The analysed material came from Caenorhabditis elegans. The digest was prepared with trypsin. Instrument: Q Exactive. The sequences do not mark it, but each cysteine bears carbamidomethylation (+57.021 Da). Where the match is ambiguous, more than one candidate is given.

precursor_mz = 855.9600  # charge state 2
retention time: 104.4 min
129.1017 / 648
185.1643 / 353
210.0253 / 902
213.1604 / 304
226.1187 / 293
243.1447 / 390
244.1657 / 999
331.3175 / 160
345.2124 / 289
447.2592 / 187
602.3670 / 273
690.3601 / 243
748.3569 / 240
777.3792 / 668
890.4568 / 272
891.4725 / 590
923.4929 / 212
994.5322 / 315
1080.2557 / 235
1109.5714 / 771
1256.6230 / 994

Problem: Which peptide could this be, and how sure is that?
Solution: VLNKFDAGFFQVTPK
Confidence: secure

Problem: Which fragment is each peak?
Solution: 244.1657 [y2], 1256.6230 [y11], 1109.5714 [y10], 129.1017 [y1-18], 243.1447 [internal NK], 185.1643 [a2], 994.5322 [y9], 213.1604 [b2], 345.2124 [y3], 602.3670 [b5], 923.4929 [y8]

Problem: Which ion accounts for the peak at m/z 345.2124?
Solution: m/z 345.2124 represents y3, namely the last 3 residues (TPK), charge 1+.

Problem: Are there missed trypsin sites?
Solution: It contains 1, located after K4.

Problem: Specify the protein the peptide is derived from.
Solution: Fatty acid synthase (fasn-1, P91871), residues 92 to 106.

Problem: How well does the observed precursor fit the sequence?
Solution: Against the calculated m/z of 855.9643, the error is -5.0 ppm.